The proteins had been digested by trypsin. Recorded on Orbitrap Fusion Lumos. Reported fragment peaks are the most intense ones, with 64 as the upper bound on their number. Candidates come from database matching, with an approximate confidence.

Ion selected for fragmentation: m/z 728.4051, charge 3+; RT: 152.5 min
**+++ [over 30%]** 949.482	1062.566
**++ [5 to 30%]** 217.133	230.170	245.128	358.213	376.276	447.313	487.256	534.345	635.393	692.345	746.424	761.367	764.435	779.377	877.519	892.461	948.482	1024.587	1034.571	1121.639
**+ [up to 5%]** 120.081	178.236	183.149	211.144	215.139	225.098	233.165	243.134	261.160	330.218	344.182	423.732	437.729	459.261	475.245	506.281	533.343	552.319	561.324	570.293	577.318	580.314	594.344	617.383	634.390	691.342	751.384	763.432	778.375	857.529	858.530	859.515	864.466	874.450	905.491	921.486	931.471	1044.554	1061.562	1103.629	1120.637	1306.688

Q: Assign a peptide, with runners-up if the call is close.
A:
* (+229.16)-EFADSLGIPFLETSAK(+229.16) [0.99]

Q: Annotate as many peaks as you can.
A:
376.28 → y1
447.31 → y2
534.35 → y3
635.39 → y4
764.44 → y5
877.52 → y6
1024.59 → y7
1121.64 → y8
561.32 → y8^2
506.28 → b2
577.32 → b3
692.35 → b4
779.38 → b5
892.46 → b6
949.48 → b7
1062.57 → b8
1306.69 → b10
617.38 → y4-18
859.52 → y6-18
1103.63 → y8-18
552.32 → y8-18^2
761.37 → b5-18
874.45 → b6-18
931.47 → b7-18
1044.55 → b8-18
751.38 → a5
864.47 → a6
921.49 → a7
1034.57 → a8
183.15 → int. IP-28
211.14 → int. IP
215.14 → int. LE-28
217.13 → int. PF-28
233.17 → int. FL-28
243.13 → int. LE
245.13 → int. PF
261.16 → int. FL
344.18 → int. LET
358.21 → int. IPF
487.26 → int. PFLE
120.08 → imm F
230.17 → whole tag

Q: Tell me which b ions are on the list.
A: b2, b3, b4, b5, b6, b7, b8 and b10.

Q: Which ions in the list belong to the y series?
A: y1, y2, y3, y4, y5, y6, y7 and y8.

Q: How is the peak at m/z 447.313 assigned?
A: At m/z 447.313: y2, corresponding to the last 2 residues (AK), charge 1+.

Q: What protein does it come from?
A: small monomeric GTPase (SAP30BP, A0ABI8ARW6), residues 214 to 229 (other genes whose proteins hold it: 1).